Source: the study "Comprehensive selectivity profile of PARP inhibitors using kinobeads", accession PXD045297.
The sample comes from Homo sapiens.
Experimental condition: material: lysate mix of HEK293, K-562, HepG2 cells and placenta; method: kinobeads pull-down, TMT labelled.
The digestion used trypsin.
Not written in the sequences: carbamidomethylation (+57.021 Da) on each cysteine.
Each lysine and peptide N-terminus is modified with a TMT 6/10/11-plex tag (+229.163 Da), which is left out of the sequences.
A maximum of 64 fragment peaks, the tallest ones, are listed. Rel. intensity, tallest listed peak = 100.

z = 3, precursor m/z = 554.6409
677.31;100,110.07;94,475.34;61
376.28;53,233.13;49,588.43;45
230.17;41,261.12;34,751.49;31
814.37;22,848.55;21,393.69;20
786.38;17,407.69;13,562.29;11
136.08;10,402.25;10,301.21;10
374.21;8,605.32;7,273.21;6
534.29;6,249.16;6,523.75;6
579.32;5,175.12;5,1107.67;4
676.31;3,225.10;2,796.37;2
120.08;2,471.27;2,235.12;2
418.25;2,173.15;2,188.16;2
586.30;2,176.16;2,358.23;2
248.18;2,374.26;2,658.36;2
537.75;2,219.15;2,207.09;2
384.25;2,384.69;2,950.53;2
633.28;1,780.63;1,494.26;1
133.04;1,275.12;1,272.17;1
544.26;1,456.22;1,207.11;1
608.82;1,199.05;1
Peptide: ATCDHPYIVK
How sure: 99%
Modifications: only the fixed ones
Calculated monoisotopic mass: 1660.9013 Da
Precursor error: -0.2 ppm
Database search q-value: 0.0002
Protein match: Serine/threonine-protein kinase 10 (STK10, O94804)
Position in protein: 86-95
Organism: Homo sapiens
Observed mass: 1660.901 Da
Order taken from the database: none
Peak identities: y1 376.28, y2 475.34, y3 588.43, y4 751.49, y5 848.55, b1 301.21, b2 402.25, b3 562.29, b4 677.31, b5 814.37, b5^2 407.69, b6^2 456.22, b7^2 537.75, b2-18 384.25, b5-18 796.37, a1 273.21, a2 374.26, a3 534.29, a5 786.38, int(PY-28) 233.13, int(HP) 235.12, int(PY) 261.12, int(PYI) 374.21, imm(H) 110.07, imm(C(cam)) 133.04, imm(Y) 136.08, intact tag 230.17